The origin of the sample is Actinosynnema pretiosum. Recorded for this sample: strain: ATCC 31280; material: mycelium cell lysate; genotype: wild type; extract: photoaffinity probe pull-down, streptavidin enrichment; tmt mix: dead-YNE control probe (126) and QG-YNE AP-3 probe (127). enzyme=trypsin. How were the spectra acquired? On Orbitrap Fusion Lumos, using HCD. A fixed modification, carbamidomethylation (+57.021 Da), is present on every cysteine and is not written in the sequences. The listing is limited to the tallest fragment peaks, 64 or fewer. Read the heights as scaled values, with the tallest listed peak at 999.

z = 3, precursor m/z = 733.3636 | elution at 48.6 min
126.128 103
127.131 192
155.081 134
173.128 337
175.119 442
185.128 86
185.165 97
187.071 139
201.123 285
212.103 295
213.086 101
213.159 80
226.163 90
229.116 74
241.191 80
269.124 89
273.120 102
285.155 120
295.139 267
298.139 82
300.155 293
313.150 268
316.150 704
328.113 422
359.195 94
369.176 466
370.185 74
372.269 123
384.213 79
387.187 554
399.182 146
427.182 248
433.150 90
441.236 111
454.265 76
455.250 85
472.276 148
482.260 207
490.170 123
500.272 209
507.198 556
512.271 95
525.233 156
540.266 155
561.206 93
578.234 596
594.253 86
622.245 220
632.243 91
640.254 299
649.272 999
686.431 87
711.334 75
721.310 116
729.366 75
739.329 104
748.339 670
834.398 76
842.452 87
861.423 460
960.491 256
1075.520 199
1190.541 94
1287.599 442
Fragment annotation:
  155.081 internal PG
  173.128 a2
  175.119 y1
  185.128 internal AL
  185.165 internal LV-CO
  187.071 internal DA
  201.123 b2
  212.103 internal PGG
  213.086 internal PD
  213.159 internal LV
  229.116 internal LD
  273.120 y2-NH3
  298.139 b3-H2O
  300.155 internal LDA
  313.150 internal PGGT
  316.150 b3
  328.113 internal PDD
  359.195 a4
  369.176 b4-H2O
  387.187 b4
  427.182 internal PDDV
  433.150 y3-NH3
  472.276 a5
  482.260 b5-H2O
  490.170 y4-NH3
  500.272 b5
  507.198 y4
  525.233 internal PGGTPD
  540.266 internal PDDVL
  561.206 y5-NH3
  578.234 y5
  632.243 y6-NH3
  649.272 y6
  748.339 y7
  861.423 y8
  960.491 y9
  1075.520 y10
  1190.541 y11
  1287.599 y12
Leading candidate: SLDALVPGGTPDDVLVAAGCDR (99%)
Molecular formula: C92H152N26O34S; Monoisotopic mass: 2197.0685 Da; Precursor mass error: +0.2 ppm; Source protein: Biotin-dependent 3-methylcrotonyl-coenzyme A carboxylase alpha1 subunit (KCV87_24745, A0AA45L3R0); Protein positions: 443-464; Organism: Actinosynnema pretiosum; Stretches of unproven order: S1-L2, V6-T10, G19-D21